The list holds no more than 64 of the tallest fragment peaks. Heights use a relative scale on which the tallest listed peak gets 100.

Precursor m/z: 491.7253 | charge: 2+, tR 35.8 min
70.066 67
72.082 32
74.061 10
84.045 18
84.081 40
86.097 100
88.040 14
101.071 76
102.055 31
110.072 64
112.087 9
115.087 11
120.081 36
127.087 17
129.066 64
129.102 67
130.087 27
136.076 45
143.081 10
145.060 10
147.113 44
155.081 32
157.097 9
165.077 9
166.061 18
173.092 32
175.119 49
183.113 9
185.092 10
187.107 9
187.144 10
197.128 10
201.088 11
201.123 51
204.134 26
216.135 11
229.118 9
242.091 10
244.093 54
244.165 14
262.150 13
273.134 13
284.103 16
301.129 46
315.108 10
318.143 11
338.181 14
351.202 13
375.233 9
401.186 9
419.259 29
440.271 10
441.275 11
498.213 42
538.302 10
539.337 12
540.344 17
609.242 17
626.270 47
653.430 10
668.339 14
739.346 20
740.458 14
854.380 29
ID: GADLQC[Carbamidomethyl]YR - 0.99
Monoisotopic mass: 981.4338 Da
Share of listed intensity explained: 37%
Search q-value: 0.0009
Measured neutral mass: 981.436 Da
Residues whose order the peaks leave open: G1-A2
Identified fragments: {"84.045": "imm(Q-NH3)", "86.097": "imm(L/I)", "88.040": "imm(D)", "101.071": "a_2", "112.087": "imm(R-NH3)", "129.066": "b_2", "136.076": "imm(Y)", "175.119": "y_1", "244.093": "b_3", "338.181": "y_2", "498.213": "y_3", "609.242": "y_4-NH3", "626.270": "y_4", "739.346": "y_5", "854.380": "y_6"}

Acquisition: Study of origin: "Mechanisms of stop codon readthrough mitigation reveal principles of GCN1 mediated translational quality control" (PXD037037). Species listed for the study: Caenorhabditis elegans and Homo sapiens. The peptides come from proteins digested with trypsin. The mass spectrometer used was Q Exactive HF, with HCD as the fragmentation method.